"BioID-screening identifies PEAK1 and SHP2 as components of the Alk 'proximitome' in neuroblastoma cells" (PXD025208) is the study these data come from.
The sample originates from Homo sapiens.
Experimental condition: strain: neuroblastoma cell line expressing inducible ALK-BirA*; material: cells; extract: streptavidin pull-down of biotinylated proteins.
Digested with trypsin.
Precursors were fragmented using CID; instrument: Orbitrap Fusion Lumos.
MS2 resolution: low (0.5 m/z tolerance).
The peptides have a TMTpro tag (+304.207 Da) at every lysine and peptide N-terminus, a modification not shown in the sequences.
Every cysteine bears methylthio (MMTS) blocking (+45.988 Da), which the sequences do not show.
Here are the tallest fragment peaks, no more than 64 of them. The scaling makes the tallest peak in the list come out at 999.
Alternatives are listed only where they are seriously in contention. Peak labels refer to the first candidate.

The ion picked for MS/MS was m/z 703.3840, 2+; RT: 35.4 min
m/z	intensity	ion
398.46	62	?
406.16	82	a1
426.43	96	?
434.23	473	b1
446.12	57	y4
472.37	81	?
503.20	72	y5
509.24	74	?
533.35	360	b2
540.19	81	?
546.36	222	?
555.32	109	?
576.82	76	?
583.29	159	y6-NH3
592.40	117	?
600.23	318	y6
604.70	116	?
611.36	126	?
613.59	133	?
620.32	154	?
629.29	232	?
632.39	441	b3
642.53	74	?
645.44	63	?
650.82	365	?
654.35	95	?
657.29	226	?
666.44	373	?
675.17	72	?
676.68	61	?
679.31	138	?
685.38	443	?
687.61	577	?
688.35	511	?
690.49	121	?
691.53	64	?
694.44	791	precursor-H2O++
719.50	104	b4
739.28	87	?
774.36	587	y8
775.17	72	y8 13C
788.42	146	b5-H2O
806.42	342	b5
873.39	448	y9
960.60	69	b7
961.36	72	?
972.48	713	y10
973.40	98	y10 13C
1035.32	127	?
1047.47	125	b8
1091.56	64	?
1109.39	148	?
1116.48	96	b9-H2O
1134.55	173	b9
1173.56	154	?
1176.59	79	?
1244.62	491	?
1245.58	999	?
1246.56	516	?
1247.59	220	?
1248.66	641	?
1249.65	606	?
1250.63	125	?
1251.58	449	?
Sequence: EVVSSPGSSPR
Chance of being right: 99%
Modifications: only the fixed ones
Formula: C53[13C]7H101N15[15N]2O21
Precursor error: +0.1 ppm
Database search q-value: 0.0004
Species: Homo sapiens
Neutral mass: 1404.753 Da
Order taken from the database: P10-R11